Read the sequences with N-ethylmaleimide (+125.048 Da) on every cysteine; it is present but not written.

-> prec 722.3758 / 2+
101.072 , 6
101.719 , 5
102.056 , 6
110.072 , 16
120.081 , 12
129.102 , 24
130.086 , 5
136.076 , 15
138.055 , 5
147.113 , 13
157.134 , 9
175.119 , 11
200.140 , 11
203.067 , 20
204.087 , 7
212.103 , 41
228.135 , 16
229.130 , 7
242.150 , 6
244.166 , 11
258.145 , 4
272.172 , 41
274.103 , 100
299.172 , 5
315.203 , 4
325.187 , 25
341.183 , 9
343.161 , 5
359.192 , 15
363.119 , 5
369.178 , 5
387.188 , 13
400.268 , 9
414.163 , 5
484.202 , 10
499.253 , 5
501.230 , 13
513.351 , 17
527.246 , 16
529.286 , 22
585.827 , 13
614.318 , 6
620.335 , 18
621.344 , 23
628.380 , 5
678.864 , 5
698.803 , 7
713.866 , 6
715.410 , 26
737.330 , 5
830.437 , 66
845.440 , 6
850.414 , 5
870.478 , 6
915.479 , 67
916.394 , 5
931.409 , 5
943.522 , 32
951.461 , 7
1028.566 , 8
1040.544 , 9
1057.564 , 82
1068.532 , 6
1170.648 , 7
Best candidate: SDAINIDSDLKPR (prob. 99%)
PTMs: none
Monoisotopic mass: 1442.7365 Da
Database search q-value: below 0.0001
Order taken from the database: none
Fragment ions: 175.119 [y1], 200.140 [internal-IN-CO], 203.067 [b2], 228.135 [internal-IN], 272.172 [y2], 274.103 [b3], 299.172 [internal-AIN], 343.161 [internal-NID], 359.192 [a4], 369.178 [b4-H2O], 387.188 [b4], 400.268 [y3], 484.202 [b5-NH3], 501.230 [b5], 513.351 [y4], 529.286 [y9++], 585.827 [y10++], 614.318 [b6], 621.344 [y11++], 628.380 [y5], 678.864 [y12++], 713.866 [precursor-NH3++], 715.410 [y6], 830.437 [y7], 931.409 [b9], 943.522 [y8], 1040.544 [y9-NH3], 1057.564 [y9], 1170.648 [y10]
Apparently also in the isolation window: SDPNLPSTDLSAPK, 2+, precursor 721.36. Ions: 147.113 [y1], 244.166 [y2], 315.203 [y3], 414.163 [b4], 527.246 [b5], 915.479 [y9], 1028.566 [y10]

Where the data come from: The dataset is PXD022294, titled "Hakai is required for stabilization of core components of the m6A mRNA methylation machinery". In terms of species, the sample is from Drosophila melanogaster. Proteins were subjected to digestion with trypsin. Note that the data were acquired on Q Exactive Plus with HCD fragmentation.